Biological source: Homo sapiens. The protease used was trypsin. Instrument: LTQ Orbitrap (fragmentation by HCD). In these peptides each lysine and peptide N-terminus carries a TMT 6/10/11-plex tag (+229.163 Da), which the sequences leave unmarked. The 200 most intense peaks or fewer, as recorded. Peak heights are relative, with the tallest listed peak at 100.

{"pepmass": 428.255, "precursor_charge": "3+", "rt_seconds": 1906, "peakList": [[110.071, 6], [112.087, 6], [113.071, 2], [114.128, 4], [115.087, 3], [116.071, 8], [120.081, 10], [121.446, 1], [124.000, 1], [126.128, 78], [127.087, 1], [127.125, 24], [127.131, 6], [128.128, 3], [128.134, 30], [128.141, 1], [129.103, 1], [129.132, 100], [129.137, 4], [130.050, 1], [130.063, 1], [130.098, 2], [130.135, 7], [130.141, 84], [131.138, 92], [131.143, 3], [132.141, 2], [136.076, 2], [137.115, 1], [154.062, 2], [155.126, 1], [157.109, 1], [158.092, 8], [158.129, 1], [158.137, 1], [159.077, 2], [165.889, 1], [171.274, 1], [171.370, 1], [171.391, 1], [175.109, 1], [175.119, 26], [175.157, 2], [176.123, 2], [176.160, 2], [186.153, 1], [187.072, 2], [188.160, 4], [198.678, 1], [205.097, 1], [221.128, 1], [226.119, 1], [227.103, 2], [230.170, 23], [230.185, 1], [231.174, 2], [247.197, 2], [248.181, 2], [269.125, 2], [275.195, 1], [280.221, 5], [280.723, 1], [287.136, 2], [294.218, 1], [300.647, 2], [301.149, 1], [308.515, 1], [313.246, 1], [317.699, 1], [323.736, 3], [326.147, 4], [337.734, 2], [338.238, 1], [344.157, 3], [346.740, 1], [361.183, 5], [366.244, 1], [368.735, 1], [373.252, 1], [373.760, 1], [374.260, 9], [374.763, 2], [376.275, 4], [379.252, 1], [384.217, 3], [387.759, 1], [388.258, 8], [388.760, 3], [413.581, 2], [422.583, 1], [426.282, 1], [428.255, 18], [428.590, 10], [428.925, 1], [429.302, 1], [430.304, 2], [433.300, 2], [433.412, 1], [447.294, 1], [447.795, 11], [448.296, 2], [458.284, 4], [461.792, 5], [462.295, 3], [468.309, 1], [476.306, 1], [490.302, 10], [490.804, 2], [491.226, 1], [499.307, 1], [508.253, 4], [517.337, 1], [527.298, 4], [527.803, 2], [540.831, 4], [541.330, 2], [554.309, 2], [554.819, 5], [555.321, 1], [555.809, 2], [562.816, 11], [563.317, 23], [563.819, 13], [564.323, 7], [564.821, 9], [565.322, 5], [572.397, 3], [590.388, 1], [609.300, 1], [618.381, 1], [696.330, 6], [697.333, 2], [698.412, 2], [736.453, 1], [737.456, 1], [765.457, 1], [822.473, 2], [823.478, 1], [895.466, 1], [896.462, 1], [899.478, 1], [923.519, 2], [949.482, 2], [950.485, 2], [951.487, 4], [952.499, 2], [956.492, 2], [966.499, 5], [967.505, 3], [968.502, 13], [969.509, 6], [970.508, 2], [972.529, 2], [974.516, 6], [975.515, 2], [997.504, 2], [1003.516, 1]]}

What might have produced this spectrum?
KSTFGER - 99%

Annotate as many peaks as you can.
  175.119 y(1)+
  361.183 y(3)+
  508.253 y(4)+
  609.300 y(5)+
  696.330 y(6)+
  294.218 b(1)++
  337.734 b(2)++
  388.258 b(3)++
  461.792 b(4)++
  490.302 b(5)++
  554.819 b(6)++
  157.109 y(1)-H2O+
  158.092 y(1)-NH3+
  287.136 y(2)-NH3+
  344.157 y(3)-NH3+
  491.226 y(4)-NH3+
  379.252 b(3)-H2O++
  422.583 parent-NH3+++
  428.255 parent+++
  112.087 immonium R-NH3
  120.081 immonium F
  230.170 cleaved tag
  126.128 reporter ion
  127.125 reporter ion
  127.131 reporter ion
  128.128 reporter ion
  128.134 reporter ion
  128.141 reporter ion
  129.132 reporter ion
  129.137 reporter ion
  130.135 reporter ion
  130.141 reporter ion
  131.138 reporter ion
  131.143 reporter ion
  132.141 reporter ion isotope
  176.123 y(1)+ isotope
  231.174 cleaved tag isotope
  338.238 b(2)++ isotope
  388.760 b(3)++ isotope
  428.590 parent+++ isotope
  428.925 parent+++ 2nd isotope
  462.295 b(4)++ isotope
  490.804 b(5)++ isotope
  555.321 b(6)++ isotope
  697.333 y(6)+ isotope

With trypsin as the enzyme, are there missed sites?
1 in total, after K1.

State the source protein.
Ribonucleoside-diphosphate reductase subunit M2 B (RRM2B, Q7LG56), residues 180 to 186.

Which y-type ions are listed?
y1, y3, y4, y5 and y6.

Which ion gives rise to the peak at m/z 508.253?
At m/z 508.253 the ion is y(4)+, which denotes the last 4 residues (FGER), charge 1+.